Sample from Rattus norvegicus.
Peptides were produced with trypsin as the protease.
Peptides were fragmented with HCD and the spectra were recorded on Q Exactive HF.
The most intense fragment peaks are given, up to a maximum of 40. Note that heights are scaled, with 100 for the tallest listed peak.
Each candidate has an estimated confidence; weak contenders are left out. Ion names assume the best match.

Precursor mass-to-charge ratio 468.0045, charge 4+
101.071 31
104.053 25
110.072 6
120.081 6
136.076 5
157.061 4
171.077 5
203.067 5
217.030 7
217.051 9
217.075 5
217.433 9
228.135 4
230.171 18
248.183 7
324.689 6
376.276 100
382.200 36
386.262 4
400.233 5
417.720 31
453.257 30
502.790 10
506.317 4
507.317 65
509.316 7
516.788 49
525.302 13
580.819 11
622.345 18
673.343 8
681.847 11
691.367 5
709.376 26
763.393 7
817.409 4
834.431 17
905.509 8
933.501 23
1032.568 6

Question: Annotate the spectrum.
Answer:
* 376.276 = y(1)
* 507.317 = y(2)
* 516.788 = b(7)^2
* 382.200 = b(4)^2
* 417.720 = b(5)^2
* 101.071 = Q immonium
* 709.376 = y(4)
* 104.053 = M immonium
* 933.501 = b(6)
* 230.171 = cleaved tag
* 622.345 = y(3)
* 834.431 = b(5)
* 681.847 = b(10)^2
* 580.819 = b(8)^2
* 905.509 = a(6)
* 763.393 = b(4)
* 1032.568 = b(7)
* 324.689 = b(3)^2
* 120.081 = F immonium
* 203.067 = internal SD
* 691.367 = y(4)-18
* 228.135 = internal VQ
* 817.409 = b(5)-17

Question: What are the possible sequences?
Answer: [TMT6plex]-RFDDAVVQSDMK[TMT6plex] (99%)

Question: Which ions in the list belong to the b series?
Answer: b3, b4, b5, b6, b7, b8 and b10.